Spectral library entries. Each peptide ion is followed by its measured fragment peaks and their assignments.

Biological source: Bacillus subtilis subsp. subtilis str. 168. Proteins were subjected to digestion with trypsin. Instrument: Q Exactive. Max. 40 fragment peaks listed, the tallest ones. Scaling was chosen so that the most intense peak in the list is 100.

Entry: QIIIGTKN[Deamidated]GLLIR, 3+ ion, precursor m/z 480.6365
mz=101.071 int=4 "a1+"
mz=102.055 int=5
mz=110.071 int=11
mz=120.081 int=28
mz=129.066 int=10
mz=129.102 int=100
mz=130.086 int=7
mz=136.076 int=42
mz=147.113 int=11
mz=169.133 int=5
mz=175.119 int=20 "y1+"
mz=192.070 int=3
mz=196.145 int=29
mz=197.129 int=24
mz=199.180 int=23
mz=210.729 int=11
mz=214.155 int=23 "a2+"
mz=224.139 int=22 "b2-H2O+"
mz=227.177 int=7
mz=230.149 int=6
mz=235.108 int=8
mz=239.041 int=12
mz=242.150 int=4 "b2+"
mz=258.145 int=8
mz=288.203 int=7 "y2+"
mz=337.224 int=13 "b3-H2O+"
mz=389.243 int=3
mz=401.286 int=6 "y3+"
mz=450.310 int=4 "b4-H2O+"
mz=486.793 int=8 "y9++"
mz=507.332 int=6 "b5-H2O+"
mz=543.340 int=8 "y10++"
mz=571.391 int=32 "y5+"
mz=640.415 int=4
mz=669.389 int=3 "y6-NH3+"
mz=686.421 int=66 "y6+"
mz=697.359 int=3
mz=814.512 int=9 "y7+"
mz=972.587 int=5 "y9+"
mz=993.476 int=18
Estimated confidence: firm, 99%

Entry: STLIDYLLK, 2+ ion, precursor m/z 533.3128
mz=103.652 int=13
mz=116.071 int=76
mz=119.901 int=14
mz=120.081 int=35
mz=126.984 int=12
mz=129.103 int=28 "y1-H2O+"
mz=130.086 int=17 "y1-NH3+"
mz=136.076 int=26 "imm Y"
mz=143.081 int=69
mz=146.964 int=14
mz=147.113 int=33 "y1+"
mz=151.559 int=14
mz=161.092 int=100 "a2+"
mz=171.076 int=38 "b2-H2O+"
mz=189.087 int=43 "b2+"
mz=199.181 int=34 "internal LI-CO"
mz=210.846 int=28
mz=210.870 int=65
mz=225.043 int=19
mz=227.174 int=16 "internal LI"
mz=239.095 int=35
mz=260.196 int=48 "y2+"
mz=284.161 int=44 "b3-H2O+"
mz=297.567 int=14
mz=373.280 int=13 "y3+"
mz=392.182 int=51 "internal IDY"
mz=536.345 int=26 "y4+"
mz=651.370 int=33 "y5+"
mz=676.103 int=16
mz=764.453 int=81 "y6+"
mz=834.862 int=14
mz=877.538 int=27 "y7+"
mz=1049.921 int=15
Estimated confidence: firm, 99%

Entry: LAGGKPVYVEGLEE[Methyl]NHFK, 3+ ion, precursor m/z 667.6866
mz=102.055 int=18 "imm E"
mz=110.072 int=16 "imm H"
mz=129.102 int=100 "y1-H2O+"
mz=130.087 int=8 "y1-NH3+"
mz=136.076 int=48 "imm Y"
mz=143.118 int=16 "internal GL-CO"
mz=147.112 int=16 "y1+"
mz=157.134 int=81 "a2+"
mz=169.133 int=15 "internal PV-CO"
mz=171.113 int=8 "internal GL"
mz=185.129 int=44 "b2+"
mz=186.123 int=25 "internal GK"
mz=187.144 int=22
mz=197.129 int=15 "internal PV"
mz=201.123 int=8
mz=215.140 int=7
mz=221.129 int=37
mz=235.144 int=8
mz=243.147 int=17 "internal GGK"
mz=249.123 int=18
mz=294.180 int=16 "y2+"
mz=314.182 int=7 "internal AGGK"
mz=359.028 int=37
mz=360.191 int=18 "internal PVY"
mz=431.242 int=16 "y3+"
mz=545.288 int=12 "y4+"
mz=549.763 int=7 "y9-H2O++"
mz=602.333 int=13
mz=623.389 int=15 "b7+"
mz=688.344 int=14 "y5+"
mz=786.448 int=51 "b8+"
mz=817.385 int=41 "y6+"
mz=885.520 int=13 "b9+"
mz=930.460 int=9 "y7+"
mz=987.491 int=57 "y8+"
mz=1086.528 int=8
mz=1098.516 int=8 "y9-H2O+"
mz=1116.531 int=35 "y9+"
mz=1215.588 int=9 "y10+"
mz=1574.773 int=18 "y13+"
Estimated confidence: good, 85%

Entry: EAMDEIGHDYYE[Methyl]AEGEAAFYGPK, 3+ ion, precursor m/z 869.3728
mz=102.055 int=22 "a1+"
mz=116.071 int=68
mz=120.081 int=54 "imm F"
mz=136.076 int=100 "imm Y"
mz=155.081 int=16 "internal GP"
mz=173.092 int=27 "a2+"
mz=175.119 int=28
mz=187.072 int=21 "internal EG"
mz=201.087 int=35 "b2+"
mz=201.123 int=46
mz=228.134 int=16
mz=229.118 int=42
mz=244.165 int=18 "y2+"
mz=274.187 int=46
mz=301.186 int=45 "y3+"
mz=302.098 int=16
mz=464.252 int=35 "y4+"
mz=611.317 int=28 "y5+"
mz=633.322 int=22
mz=682.357 int=33 "y6+"
mz=753.392 int=38 "y7+"
mz=860.449 int=29
mz=861.452 int=41
mz=882.434 int=20 "y8+"
mz=939.458 int=89 "y9+"
mz=973.535 int=20
mz=974.537 int=40
mz=996.418 int=21
mz=997.434 int=39
mz=998.416 int=23
mz=1068.500 int=38 "y10+"
mz=1101.594 int=86
mz=1139.535 int=35 "y11+"
mz=1143.436 int=20 "b10-H2O+"
mz=1161.454 int=25 "b10+"
mz=1167.537 int=27
mz=1201.664 int=52
mz=1281.574 int=17
mz=1324.521 int=35 "b11+"
mz=1394.612 int=16
Estimated confidence: good, 90%